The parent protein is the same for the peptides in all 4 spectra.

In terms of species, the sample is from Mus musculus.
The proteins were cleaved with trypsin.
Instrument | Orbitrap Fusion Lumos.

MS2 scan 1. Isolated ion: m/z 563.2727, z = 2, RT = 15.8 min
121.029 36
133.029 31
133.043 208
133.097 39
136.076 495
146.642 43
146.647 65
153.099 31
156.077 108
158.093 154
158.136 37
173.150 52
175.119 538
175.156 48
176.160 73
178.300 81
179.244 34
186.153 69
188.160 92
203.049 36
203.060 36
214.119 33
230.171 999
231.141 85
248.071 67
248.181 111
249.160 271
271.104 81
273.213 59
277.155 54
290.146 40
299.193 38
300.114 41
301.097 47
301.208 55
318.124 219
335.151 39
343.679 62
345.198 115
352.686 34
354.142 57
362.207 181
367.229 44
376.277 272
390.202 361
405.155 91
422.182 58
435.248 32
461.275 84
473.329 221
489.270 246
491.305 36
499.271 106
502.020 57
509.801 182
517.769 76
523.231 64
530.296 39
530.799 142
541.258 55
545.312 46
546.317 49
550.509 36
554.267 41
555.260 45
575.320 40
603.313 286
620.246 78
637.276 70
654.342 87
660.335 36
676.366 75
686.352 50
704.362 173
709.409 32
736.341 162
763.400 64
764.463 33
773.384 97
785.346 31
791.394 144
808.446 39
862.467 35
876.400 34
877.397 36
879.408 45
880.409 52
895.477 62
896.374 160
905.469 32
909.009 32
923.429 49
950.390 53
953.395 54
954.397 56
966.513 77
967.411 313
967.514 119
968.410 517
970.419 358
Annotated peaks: 175.119: y1 +R | 335.151: y2 +C(+57.02) | 422.182: y3 +S | 523.231: y4 +T | 637.276: y5 +N | 736.341: y6 +V | 390.202: b1 +(+229.16)-C(+57.02) | 489.270: b2 +V | 603.313: b3 +N | 704.362: b4 +T | 791.394: b5 +S | 158.093: y1-NH3 | 318.124: y2-NH3 | 405.155: y3-NH3 | 620.246: y5-NH3 | 686.352: b4-H2O | 773.384: b5-H2O | 362.207: a1 | 461.275: a2 | 575.320: a3 | 676.366: a4 | 763.400: a5 | 554.267: precursor-H2O²⁺ | 133.043: immonium C(cam) | 230.171: tag ion
Candidate sequences:
- (+229.16)-C(+57.02)VNTSC(+57.02)R (prob. 0.99)

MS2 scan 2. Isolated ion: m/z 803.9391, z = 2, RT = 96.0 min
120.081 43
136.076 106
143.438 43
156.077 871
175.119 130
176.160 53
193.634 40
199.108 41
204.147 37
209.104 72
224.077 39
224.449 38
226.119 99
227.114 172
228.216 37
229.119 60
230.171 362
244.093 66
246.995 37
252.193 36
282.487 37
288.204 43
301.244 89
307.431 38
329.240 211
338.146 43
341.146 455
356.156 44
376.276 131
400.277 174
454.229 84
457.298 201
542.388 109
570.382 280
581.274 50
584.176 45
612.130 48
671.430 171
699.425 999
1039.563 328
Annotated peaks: 156.077: y1 +H | 227.114: y2 +A | 356.156: y3 +E | 329.240: b1 +(+229.16)-V | 400.277: b2 +A | 457.298: b3 +G | 570.382: b4 +L | 699.425: b5 +E | 1039.563: b8 +PQD | 209.104: y2-H2O | 338.146: y3-H2O | 301.244: a1 | 542.388: a4 | 671.430: a5 | 226.119: int(PQ) | 229.119: int(DL) | 244.093: int(QD) | 341.146: int(PQD) | 454.229: int(PQDL) | 230.171: tag ion
Candidate sequences:
- (+229.16)-VAGLEPQDLVEAH (prob. 0.99)

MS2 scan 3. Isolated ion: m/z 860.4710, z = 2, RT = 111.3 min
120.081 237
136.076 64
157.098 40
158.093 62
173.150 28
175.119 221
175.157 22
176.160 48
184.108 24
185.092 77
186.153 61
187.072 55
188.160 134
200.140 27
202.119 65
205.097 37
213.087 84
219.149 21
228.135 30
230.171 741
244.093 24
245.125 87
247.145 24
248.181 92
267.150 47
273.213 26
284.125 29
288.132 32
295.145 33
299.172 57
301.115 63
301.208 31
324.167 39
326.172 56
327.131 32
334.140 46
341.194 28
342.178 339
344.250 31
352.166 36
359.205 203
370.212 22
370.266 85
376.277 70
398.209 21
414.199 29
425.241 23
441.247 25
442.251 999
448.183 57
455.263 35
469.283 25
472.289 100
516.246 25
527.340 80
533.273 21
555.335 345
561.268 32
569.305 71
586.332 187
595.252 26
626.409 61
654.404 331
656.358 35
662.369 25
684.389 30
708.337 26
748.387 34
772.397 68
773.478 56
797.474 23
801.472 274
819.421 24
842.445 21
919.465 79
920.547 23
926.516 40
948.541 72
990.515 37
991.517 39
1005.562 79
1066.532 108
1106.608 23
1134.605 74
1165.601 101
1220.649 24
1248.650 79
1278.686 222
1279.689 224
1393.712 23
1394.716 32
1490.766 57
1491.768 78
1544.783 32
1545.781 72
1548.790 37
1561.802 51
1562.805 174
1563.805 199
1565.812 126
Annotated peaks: 175.119: y1 +R | 359.205: y3 +PS | 472.289: y4 +L | 586.332: y5 +N | 772.397: y7 +GE | 919.465: y8 +F | 1066.532: y9 +F | 1165.601: y10 +V | 1278.686: y11 +I | 1393.712: y12 +D | 442.251: b2 +(+229.16)-PD | 555.335: b3 +I | 654.404: b4 +V | 801.472: b5 +F | 948.541: b6 +F | 1005.562: b7 +G | 1134.605: b8 +E | 1248.650: b9 +N | 158.093: y1-NH3 | 245.125: y2-NH3 | 341.194: y3-H2O | 342.178: y3-NH3 | 455.263: y4-NH3 | 569.305: y5-NH3 | 527.340: a3 | 626.409: a4 | 773.478: a5 | 920.547: a6 | 1106.608: a8 | 1220.649: a9 | 157.098: int(PS-CO) | 185.092: int(PS) | 187.072: int(GE) | 200.140: int(NL-CO) | 205.097: int(FG) | 219.149: int(VF-CO) | 228.135: int(NL) | 244.093: int(EN) | 247.145: int(VF) | 267.150: int(FF-CO) | 295.145: int(FF) | 301.115: int(GEN) | 334.140: int(FGE) | 352.166: int(FFG) | 414.199: int(GENL) | 448.183: int(FGEN) | 120.081: immonium F | 230.171: tag ion | 1279.689: y11 isotope | 1394.716: y12 isotope
Candidate sequences:
- (+229.16)-PDIVFFGENLPSR (prob. 0.99)

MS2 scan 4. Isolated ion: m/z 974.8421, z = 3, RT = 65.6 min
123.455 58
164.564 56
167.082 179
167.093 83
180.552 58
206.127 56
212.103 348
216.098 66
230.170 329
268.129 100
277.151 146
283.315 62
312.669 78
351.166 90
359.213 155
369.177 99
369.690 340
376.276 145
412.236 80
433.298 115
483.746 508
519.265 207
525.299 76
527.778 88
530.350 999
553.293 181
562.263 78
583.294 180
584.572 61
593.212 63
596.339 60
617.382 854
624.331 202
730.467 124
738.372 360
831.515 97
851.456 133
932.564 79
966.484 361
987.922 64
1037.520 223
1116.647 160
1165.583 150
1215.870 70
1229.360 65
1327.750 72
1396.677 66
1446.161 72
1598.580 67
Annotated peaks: 376.276: y1 +K(+229.16) | 433.298: y2 +G | 530.350: y3 +P | 617.382: y4 +S | 730.467: y5 +I | 831.515: y6 +T | 932.564: y7 +T | 1116.647: y9 +PS | 1327.750: y11 +PN | 359.213: b1 +(+229.16)-E | 553.293: b2 +H(+57.02) | 277.151: b2²⁺ | 624.331: b3 +A | 312.669: b3²⁺ | 738.372: b4 +N | 369.690: b4²⁺ | 851.456: b5 +I | 966.484: b6 +D | 483.746: b6²⁺ | 1037.520: b7 +A | 519.265: b7²⁺ | 1165.583: b8 +Q | 583.294: b8²⁺ | 1396.677: b11 +SGS | 525.299: a2 | 596.339: a3 | 212.103: int(PN) | 216.098: int(QS) | 230.170: tag ion
Candidate sequences:
- (+229.16)-EH(+57.02)ANIDAQSGSQAPNPSTTISPGK(+229.16) (prob. 0.90)

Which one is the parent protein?
NAD-dependent protein deacetylase sirtuin-2 (Sirt2, Q8VDQ8).

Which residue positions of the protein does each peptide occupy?
VAGLEPQDLVEAH (175-187), CVNTSCR (195-201), PDIVFFGENLPSR (230-242), EHANIDAQSGSQAPNPSTTISPGK (348-371).

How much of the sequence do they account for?
15% of the protein: 57 of 389 residues.